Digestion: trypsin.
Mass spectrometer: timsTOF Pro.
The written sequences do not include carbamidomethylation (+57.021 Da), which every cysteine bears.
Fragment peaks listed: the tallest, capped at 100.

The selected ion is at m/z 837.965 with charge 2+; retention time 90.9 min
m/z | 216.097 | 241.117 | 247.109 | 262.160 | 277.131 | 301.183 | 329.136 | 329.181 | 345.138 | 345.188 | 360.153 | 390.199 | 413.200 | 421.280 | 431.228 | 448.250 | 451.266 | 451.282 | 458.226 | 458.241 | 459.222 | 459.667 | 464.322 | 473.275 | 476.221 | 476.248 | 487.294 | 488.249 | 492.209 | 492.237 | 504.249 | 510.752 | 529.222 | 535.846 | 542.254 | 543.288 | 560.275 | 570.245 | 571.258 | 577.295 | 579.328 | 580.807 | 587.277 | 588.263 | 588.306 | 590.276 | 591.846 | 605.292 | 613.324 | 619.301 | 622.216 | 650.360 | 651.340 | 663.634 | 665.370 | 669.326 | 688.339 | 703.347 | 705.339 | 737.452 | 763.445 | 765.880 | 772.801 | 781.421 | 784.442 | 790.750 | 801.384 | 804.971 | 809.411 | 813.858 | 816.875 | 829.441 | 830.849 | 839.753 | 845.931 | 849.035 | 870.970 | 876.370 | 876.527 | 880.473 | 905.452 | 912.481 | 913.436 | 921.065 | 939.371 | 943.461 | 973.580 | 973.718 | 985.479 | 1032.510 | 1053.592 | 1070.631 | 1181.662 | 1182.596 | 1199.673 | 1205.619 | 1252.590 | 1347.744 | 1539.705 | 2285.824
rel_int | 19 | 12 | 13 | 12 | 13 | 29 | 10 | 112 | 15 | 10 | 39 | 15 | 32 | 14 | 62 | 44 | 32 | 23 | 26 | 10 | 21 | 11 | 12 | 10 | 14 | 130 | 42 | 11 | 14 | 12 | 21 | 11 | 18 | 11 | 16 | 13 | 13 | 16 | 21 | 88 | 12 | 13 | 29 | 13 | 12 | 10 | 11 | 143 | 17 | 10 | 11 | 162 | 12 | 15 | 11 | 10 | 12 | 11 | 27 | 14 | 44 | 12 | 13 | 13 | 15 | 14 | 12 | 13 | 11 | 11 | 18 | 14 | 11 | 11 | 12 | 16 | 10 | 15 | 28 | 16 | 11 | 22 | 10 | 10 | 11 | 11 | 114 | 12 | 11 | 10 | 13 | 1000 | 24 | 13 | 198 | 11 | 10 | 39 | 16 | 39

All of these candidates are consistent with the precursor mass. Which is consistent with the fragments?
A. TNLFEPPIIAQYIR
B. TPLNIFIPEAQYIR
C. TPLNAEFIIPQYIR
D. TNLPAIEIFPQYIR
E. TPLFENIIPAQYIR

Option A. In terms of matched b and y ions, the counts are 14 for A, 3 for B, 2 for C, 4 for D and 6 for E.

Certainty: almost certain
Fragment assignments:
216.097	b2
301.183	a3
329.181	b3
390.199	internal LFE
421.280	internal PPII
451.266	y3
458.241	b4-H2O
459.222	b4-NH3
476.248	b4
487.294	y8²⁺
577.295	a5
579.328	y4
587.277	b5-H2O
588.263	b5-NH3
605.292	b5
650.360	y5
763.445	y6
829.441	p-NH3²⁺
876.527	y7
912.481	b8
973.580	y8
1070.631	y9
1181.662	y10-H2O
1199.673	y10